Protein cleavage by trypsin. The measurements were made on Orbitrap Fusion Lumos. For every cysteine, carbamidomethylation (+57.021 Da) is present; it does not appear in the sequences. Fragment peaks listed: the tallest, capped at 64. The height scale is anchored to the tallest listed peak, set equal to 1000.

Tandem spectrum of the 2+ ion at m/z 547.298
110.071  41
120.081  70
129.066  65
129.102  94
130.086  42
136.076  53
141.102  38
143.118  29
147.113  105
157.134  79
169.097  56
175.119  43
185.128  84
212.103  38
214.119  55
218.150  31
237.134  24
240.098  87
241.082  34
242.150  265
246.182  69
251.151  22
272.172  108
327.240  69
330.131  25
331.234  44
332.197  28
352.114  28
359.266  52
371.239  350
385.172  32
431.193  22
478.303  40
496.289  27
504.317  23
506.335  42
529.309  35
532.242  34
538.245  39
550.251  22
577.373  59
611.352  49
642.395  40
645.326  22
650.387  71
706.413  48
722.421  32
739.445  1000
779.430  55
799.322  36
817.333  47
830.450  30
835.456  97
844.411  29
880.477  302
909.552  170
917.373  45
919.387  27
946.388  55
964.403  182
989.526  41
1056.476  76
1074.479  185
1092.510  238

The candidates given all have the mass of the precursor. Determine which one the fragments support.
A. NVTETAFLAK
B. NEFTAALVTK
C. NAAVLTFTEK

A, which is NVTETAFLAK.

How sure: confident, 99%
Identified fragments: 147.113: y1+, 218.150: y2+, 331.234: y3+, 478.303: y4+, 650.387: y6+, 779.430: y7+, 880.477: y8+, 214.119: b2+, 129.102: y1-H2O+, 130.086: y1-NH3+, 120.081: immonium F
Another precursor seems to contribute: EQEEAFLVK (2+), giving 246.182: y2+, 359.266: y3+, 506.335: y4+, 577.373: y5+, 706.413: y6+, 835.456: y7+